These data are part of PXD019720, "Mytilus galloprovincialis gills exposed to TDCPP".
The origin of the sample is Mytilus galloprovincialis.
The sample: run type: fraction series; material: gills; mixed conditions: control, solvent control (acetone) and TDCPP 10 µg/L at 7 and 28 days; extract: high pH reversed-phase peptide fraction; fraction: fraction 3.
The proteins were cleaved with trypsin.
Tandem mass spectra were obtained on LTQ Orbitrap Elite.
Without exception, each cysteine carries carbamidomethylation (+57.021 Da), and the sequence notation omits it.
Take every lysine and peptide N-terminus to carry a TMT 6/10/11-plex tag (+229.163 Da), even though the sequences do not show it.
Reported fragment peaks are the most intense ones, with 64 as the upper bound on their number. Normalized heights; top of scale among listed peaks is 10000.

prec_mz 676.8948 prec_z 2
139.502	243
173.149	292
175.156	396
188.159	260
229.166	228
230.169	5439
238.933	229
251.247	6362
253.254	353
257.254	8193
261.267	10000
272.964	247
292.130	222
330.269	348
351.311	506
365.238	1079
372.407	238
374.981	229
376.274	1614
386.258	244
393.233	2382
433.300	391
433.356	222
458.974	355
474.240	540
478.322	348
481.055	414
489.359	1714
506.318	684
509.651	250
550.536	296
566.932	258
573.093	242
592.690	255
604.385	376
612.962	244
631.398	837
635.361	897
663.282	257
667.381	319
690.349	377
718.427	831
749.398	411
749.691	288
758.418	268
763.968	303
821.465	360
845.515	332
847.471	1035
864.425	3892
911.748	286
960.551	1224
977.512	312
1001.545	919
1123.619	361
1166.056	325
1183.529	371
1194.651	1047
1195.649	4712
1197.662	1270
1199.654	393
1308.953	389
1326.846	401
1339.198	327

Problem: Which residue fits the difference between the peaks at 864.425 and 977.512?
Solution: Difference 113.087, in line with leucine or isoleucine (L/I) (residue mass 113.084).

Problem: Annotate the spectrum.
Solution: y1 (376.274) | y2 (489.359) | y3 (604.385) | y4 (718.427) | y5 (847.471) | y6 (960.551) | b1 (393.233) | b2 (506.318) | b3 (635.361) | b4 (749.398) | b5 (864.425) | b6 (977.512) | a1 (365.238) | a2 (478.322) | whole tag (230.169)

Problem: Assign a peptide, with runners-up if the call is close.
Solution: YIENDIK
Conf.: 98%